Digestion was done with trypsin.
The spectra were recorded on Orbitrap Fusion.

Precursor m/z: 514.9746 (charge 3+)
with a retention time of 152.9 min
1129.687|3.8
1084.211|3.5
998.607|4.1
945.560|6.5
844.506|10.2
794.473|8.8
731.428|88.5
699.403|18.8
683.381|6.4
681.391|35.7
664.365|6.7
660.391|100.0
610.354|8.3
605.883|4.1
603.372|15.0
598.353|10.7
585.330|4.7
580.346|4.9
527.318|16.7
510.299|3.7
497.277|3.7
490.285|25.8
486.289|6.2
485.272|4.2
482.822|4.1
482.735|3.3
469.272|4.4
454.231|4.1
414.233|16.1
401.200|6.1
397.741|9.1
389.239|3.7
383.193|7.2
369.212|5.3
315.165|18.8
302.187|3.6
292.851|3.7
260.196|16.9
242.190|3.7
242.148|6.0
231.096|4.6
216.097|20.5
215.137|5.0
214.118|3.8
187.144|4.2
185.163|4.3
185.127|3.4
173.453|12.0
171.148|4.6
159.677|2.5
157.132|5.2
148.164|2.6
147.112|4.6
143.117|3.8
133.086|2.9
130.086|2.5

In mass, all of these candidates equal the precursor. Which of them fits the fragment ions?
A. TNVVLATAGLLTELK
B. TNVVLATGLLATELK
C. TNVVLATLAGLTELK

Option C: TNVVLATLAGLTELK.

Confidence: almost certain
Matched peaks: y1+ +K 147.112 | y2+ +L 260.196 | y3+ +E 389.239 | y4+ +T 490.285 | y5+ +L 603.372 | y5++ 302.187 | y6+ +G 660.391 | y7+ +A 731.428 | y8+ +L 844.506 | y9+ +T 945.560 | y11+ +LA 1129.687 | b2+ +TN 216.097 | b3+ +V 315.165 | b4+ +V 414.233 | b5+ +L 527.318 | b6+ +A 598.353 | b7+ +T 699.403 | y1-NH3+ 130.086 | b6-H2O+ 580.346 | b7-H2O+ 681.391 | b8-H2O+ 794.473 | internal-LA-CO 157.132 | internal-LA 185.127 | internal-TL-CO 187.144 | internal-NV 214.118 | internal-TL 215.137 | internal-TE 231.096 | internal-LAG 242.148 | internal-GLTE 401.200